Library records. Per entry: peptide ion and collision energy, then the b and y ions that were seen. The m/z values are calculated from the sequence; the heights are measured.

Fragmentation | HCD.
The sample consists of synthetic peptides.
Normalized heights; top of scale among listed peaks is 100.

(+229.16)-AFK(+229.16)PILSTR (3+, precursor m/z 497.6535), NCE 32
175.119	71	y1+
301.207	18	b1+
363.199	9	y3+
403.270	74	b3++
448.276	9	b2+
451.797	6	b4++
476.283	15	y4+
508.339	100	b5++
522.342	18	y7++
564.881	91	b6++
595.877	44	y8++
608.397	79	b7++
658.921	62	b8++
686.420	62	y6+

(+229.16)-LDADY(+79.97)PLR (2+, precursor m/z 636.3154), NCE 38
175.119	76	y1+
288.203	3	y2+
343.254	18	b1+
385.256	16	y3+
458.281	45	b2+
529.318	9	b3+
628.285	75	y4+
644.345	100	b4+
743.312	4	y5+
814.349	27	y6+
887.375	34	b5+
929.376	11	y7+
984.428	3	b6+
1097.512	10	b7+

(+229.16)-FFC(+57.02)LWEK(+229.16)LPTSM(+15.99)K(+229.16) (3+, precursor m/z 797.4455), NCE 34
376.276	13	y1+
377.239	16	b1+
404.725	8	y5++
461.267	1	y6++
523.311	3	y2+
524.307	8	b2+
610.343	4	y3+
639.896	11	y7++
684.338	7	b3+
704.418	4	y8++
711.391	2	y4+
735.404	53	b7++
791.946	100	b8++
808.444	31	y5+
840.473	2	b9++
853.999	2	y10++
890.997	4	b10++
921.528	5	y6+
934.015	3	y11++
934.513	4	b11++
983.501	3	b5+
1007.549	5	y12++
1008.030	5	b12++
1112.544	5	b6+

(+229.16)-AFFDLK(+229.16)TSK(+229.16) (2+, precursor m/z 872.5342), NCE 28
301.207	48	b1+
376.276	23	y1+
448.276	35	b2+
461.310	5	y4++
463.308	20	y2+
517.852	81	y5++
564.355	34	y3+
575.366	8	y6++
590.860	7	b6++
595.344	17	b3+
641.384	4	b7++
648.900	9	y7++
684.900	6	b8++
710.371	100	b4+
722.434	24	y8++
823.455	15	b5+
921.613	26	y4+
1034.697	69	y5+
1149.724	24	y6+
1180.713	24	b6+
1281.761	9	b7+
1296.793	24	y7+
1368.793	7	b8+
1443.861	26	y8+

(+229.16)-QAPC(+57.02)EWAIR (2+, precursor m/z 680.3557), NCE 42
175.119	90	y1+
288.203	11	y2+
358.229	100	b1+
359.240	17	y3+
429.266	73	b2+
501.745	2	y8++
526.319	4	b3+
545.319	41	y4+
674.362	6	y5+
686.349	15	b4+
815.392	44	b5+
834.393	4	y6+
931.445	25	y7+
1001.471	8	b6+
1002.483	18	y8+
1072.508	6	b7+

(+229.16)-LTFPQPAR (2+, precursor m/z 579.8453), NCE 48
175.119	100	y1+
246.156	4	y2+
343.209	33	y3+
343.254	60	b1+
444.302	87	b2+
471.267	3	y4+
568.320	22	y5+
591.370	65	b3+
688.423	3	b4+
715.389	5	y6+

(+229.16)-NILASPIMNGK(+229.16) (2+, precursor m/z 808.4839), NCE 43
344.213	100	b1+
376.276	12	y1+
433.297	21	y2+
457.297	60	b2+
547.340	19	y3+
570.381	43	b3+
641.418	27	b4+
678.381	19	y4+
728.450	15	b5+
791.465	2	y5+
888.517	19	y6+
938.587	3	b7+
975.549	8	y7+
1046.587	6	y8+
1159.671	3	y9+
1272.755	1	y10+

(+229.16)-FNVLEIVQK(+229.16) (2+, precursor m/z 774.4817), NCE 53
376.276	19	y1+
377.239	59	b1+
491.282	100	b2+
504.334	10	y2+
590.350	42	b3+
603.403	5	y3+
703.434	23	b4+
716.487	1	y4+
832.477	20	b5+
945.561	1	b6+

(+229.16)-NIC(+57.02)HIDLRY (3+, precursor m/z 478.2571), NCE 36
182.081	5	y1+
338.182	4	y2+
344.213	71	b1+
377.697	11	b4++
408.722	6	y6++
434.239	4	b5++
451.266	97	y3+
457.297	73	b2+
491.753	19	b6++
548.295	2	b7++
566.293	46	y4+
617.328	100	b3+
679.377	35	y5+
754.387	16	b4+
816.436	20	y6+
976.467	4	y7+

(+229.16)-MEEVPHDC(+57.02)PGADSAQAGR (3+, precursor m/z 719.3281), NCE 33
175.119	4	y1+
232.140	2	y2+
303.178	4	y3+
361.211	4	b1+
431.236	2	y4+
465.225	12	y10++
476.742	19	b6++
490.253	6	b2+
502.273	3	y5+
534.255	50	b7++
545.241	5	y11++
589.305	27	y6+
614.270	38	b8++
619.296	48	b3+
662.797	2	b9++
671.284	7	y13++
704.332	12	y7+
718.364	100	b4+
719.810	19	y14++
726.826	5	b11++
769.344	3	y15++
775.369	6	y8+
784.340	9	b12++
815.417	4	b5+
827.856	2	b13++
832.391	16	y9+
863.374	2	b14++
927.403	2	b15++
929.444	70	y10+
952.476	4	b6+
1067.503	4	b7+
1089.474	24	y11+
1204.501	21	y12+
1341.560	4	y13+
1438.613	3	y14+

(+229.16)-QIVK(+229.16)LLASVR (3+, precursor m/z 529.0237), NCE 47
175.119	100	y1+
274.187	9	y2+
358.229	71	b1+
361.219	10	y3+
432.257	15	y4+
464.323	77	b4++
471.313	35	b2+
508.345	4	y7++
520.865	51	b5++
545.341	14	y5+
557.879	8	y8++
570.381	22	b3+
577.407	29	b6++
612.926	16	b7++
614.421	12	y9++
656.442	6	b8++
658.425	11	y6+
705.976	5	b9++
1015.683	3	y7+
1114.751	2	y8+
1227.835	2	y9+

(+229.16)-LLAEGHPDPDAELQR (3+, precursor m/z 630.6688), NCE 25
175.119	5	y1+
343.254	2	b1+
414.714	18	y7++
416.262	5	y3+
425.753	56	b6++
456.338	2	b2+
472.228	3	y8++
474.279	2	b7++
520.754	48	y9++
527.375	3	b3+
531.793	100	b8++
545.304	2	y4+
589.283	3	y10++
616.341	16	y5+
617.794	17	y11++
637.833	13	b10++
656.418	21	b4+
673.351	2	b11++
713.440	39	b5+
731.368	3	y6+
737.872	12	b12++
774.376	2	y14++
794.414	4	b13++
828.421	82	y7+
850.498	37	b6+
858.444	4	b14++
943.448	10	y8+
1040.501	55	y9+
1062.578	1	b8+

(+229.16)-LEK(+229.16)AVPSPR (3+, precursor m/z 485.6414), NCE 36
175.119	54	y1+
228.632	2	y4++
272.172	11	y2+
343.254	12	b1+
359.204	4	y3+
415.281	18	b3++
450.800	60	b4++
456.257	37	y4+
472.297	14	b2+
492.314	16	y7++
500.334	100	b5++
548.860	6	b6++
555.325	8	y5+
556.835	25	y8++
592.376	54	b7++
626.362	13	y6+
640.903	18	b8++
900.592	3	b4+
999.660	5	b5+